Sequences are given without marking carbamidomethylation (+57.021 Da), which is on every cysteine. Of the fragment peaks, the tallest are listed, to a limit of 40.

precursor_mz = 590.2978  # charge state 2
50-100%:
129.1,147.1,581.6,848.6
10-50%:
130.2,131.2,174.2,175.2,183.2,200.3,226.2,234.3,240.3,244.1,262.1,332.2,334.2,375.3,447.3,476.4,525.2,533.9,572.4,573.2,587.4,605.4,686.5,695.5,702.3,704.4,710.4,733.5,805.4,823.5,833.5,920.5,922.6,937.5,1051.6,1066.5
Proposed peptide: LW(+31.99)DKETLDK (strong, 90%)
PTMs: dioxidation on W2 | Calculated mass: 1178.5819 Da | Intensity explained: 52% | Bond coverage: 8 of 8
Assigned peaks:
* 129.1 = y1-H2O
* 848.6 = y7
* 581.6 = precursor-H2O++
* 147.1 = y1
* 262.1 = y2
* 476.4 = y4
* 533.9 = y8++
* 733.5 = y6
* 605.4 = y5
* 1066.5 = y8
* 332.2 = b2
* 375.3 = y3
* 587.4 = y5-H2O
* 447.3 = b3
* 244.1 = y2-H2O
* 704.4 = b5
* 805.4 = b6

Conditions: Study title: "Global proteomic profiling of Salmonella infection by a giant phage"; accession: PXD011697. The sample comes from Salmonella phage SPN3US. The sample: material: cells; medium: M9CA medium with glucose. Protease for the digest: trypsin. The spectra were recorded on Orbitrap Fusion Lumos. Fragment masses are of low resolution, good to about 0.5 m/z.